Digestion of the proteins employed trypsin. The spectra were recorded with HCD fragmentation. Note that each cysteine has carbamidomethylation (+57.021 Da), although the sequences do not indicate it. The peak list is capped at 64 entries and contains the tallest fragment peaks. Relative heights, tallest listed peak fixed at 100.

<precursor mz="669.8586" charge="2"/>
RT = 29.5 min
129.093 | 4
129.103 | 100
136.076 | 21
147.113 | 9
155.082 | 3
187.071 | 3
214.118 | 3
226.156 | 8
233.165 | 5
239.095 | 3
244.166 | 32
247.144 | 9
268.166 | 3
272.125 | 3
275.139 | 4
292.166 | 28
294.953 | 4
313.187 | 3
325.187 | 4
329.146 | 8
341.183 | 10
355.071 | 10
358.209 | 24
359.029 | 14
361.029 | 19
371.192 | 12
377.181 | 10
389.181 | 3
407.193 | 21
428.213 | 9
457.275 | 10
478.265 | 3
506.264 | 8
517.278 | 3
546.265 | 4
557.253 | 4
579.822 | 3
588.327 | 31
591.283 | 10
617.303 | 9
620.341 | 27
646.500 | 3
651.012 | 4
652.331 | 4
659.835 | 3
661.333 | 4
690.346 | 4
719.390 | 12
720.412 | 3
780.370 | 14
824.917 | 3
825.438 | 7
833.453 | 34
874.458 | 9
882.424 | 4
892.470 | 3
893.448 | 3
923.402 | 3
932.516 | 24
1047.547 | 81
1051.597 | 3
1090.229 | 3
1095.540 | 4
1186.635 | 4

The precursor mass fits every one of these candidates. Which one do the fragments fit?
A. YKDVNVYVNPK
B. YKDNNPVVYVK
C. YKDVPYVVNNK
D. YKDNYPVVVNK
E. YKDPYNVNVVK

Answer: A

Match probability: 99%
Marked peaks: y1-H2O at 129.10 | Y immonium at 136.08 | y1 at 147.11 | internal VN at 214.12 | y2-H2O at 226.16 | y2 at 244.17 | b2-NH3 at 275.14 | b2 at 292.17 | internal VNV at 313.19 | internal DVN at 329.15 | y3-NH3 at 341.18 | y3 at 358.21 | internal NVY at 377.18 | b3-H2O at 389.18 | b3 at 407.19 | internal DVNV at 428.21 | y4 at 457.28 | a4 at 478.27 | b4 at 506.26 | y10^2 at 588.33 | y5 at 620.34 | y7 at 833.45 | y8 at 932.52 | y9 at 1047.55 | b9 at 1095.54